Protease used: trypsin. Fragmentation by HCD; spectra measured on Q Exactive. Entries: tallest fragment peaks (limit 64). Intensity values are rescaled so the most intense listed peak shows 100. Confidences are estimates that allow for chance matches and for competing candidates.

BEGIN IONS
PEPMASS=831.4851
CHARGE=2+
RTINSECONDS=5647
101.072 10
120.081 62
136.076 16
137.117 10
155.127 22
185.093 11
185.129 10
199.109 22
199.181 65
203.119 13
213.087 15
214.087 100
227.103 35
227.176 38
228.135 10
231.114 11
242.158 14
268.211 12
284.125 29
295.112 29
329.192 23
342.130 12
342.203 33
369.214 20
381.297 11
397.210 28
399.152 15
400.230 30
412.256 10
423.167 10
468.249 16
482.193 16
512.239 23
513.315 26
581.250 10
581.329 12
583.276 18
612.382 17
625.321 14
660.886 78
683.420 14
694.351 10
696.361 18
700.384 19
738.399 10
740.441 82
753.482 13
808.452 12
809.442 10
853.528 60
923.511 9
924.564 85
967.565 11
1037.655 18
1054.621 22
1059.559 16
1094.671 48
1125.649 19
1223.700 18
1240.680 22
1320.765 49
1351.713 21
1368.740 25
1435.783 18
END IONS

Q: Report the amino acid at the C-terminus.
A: Lysine, written K.

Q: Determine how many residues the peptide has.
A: Its length is 17 residues.

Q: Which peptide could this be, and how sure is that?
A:
1) ILDPEGLALGAVIASSK(+8), probability 99%

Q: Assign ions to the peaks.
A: y1 (155.127), y2 (242.158), y3 (329.192), y4 (400.230), y5 (513.315), y6 (612.382), y7 (683.420), y8 (740.441), y9 (853.528), y10 (924.564), y11 (1037.655), y12 (1094.671), y14 (1320.765), y14++ (660.886), y15 (1435.783), b2 (227.176), b3 (342.203), b6 (625.321), b7 (738.399), b8 (809.442), y1-H2O (137.117), a2 (199.181), internal-DP-CO (185.093), internal-LA (185.129), internal-PE-CO (199.109), internal-DP (213.087), internal-PE (227.103), internal-GAV (228.135), internal-PEG (284.125), internal-DPE (342.130), internal-PEGL (397.210), internal-DPEG (399.152), internal-PEGLA (468.249), internal-PEGLAL (581.329)

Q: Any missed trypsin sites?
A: No, none.

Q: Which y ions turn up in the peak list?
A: y1, y2, y3, y4, y5, y6, y7, y8, y9, y10, y11, y12, y14 and y15.

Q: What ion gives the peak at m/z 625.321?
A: The ion b6 accounts for m/z 625.321: the first 6 residues (ILDPEG), charge 1+.

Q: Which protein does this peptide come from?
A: pre-rRNA 2'-O-ribose RNA methyltransferase FTSJ3 (FTSJ3, Q8IY81), residues 662 to 678.